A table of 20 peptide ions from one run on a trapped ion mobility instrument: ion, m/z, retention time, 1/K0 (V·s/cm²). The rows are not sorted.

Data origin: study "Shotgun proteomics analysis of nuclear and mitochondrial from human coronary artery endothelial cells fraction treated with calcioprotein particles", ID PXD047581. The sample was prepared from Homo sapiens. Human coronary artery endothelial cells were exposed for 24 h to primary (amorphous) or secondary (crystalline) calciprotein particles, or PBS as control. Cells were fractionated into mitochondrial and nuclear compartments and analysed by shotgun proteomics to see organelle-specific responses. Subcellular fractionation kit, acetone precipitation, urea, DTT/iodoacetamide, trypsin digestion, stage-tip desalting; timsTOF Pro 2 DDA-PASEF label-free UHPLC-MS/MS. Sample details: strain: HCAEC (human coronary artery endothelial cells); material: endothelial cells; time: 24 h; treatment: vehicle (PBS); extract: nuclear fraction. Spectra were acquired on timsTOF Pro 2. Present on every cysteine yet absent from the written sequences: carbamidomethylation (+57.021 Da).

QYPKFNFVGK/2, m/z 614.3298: 22.9 min, 1/K0 0.931
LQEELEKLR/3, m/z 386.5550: 16.3 min, 1/K0 0.744
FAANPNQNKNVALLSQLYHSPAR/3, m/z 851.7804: 30.7 min, 1/K0 1.084
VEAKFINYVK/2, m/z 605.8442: 20.6 min, 1/K0 0.941
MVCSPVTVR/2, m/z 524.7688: 17.1 min, 1/K0 0.853
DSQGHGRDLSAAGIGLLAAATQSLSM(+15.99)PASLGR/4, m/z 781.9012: 49.0 min, 1/K0 1.056
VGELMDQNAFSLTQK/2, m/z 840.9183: 35.3 min, 1/K0 1.053
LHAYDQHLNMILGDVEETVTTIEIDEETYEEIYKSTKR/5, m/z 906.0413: 52.3 min, 1/K0 1.058
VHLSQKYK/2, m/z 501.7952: 7.4 min, 1/K0 0.857
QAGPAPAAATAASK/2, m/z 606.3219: 9.4 min, 1/K0 0.901
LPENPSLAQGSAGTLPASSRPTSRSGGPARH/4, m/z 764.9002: 32.3 min, 1/K0 1.014
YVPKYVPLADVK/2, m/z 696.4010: 25.9 min, 1/K0 1.043
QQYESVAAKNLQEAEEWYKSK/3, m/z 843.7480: 32.1 min, 1/K0 1.069
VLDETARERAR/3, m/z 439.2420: 7.8 min, 1/K0 0.754
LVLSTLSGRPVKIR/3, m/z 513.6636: 23.8 min, 1/K0 0.844
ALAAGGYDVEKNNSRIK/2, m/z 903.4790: 12.5 min, 1/K0 1.162
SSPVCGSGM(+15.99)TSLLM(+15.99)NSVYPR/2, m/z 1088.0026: 30.9 min, 1/K0 1.220
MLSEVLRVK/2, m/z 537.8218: 21.7 min, 1/K0 0.912
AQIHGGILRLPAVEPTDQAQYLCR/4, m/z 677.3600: 35.9 min, 1/K0 0.956
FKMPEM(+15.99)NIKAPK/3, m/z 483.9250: 15.9 min, 1/K0 0.802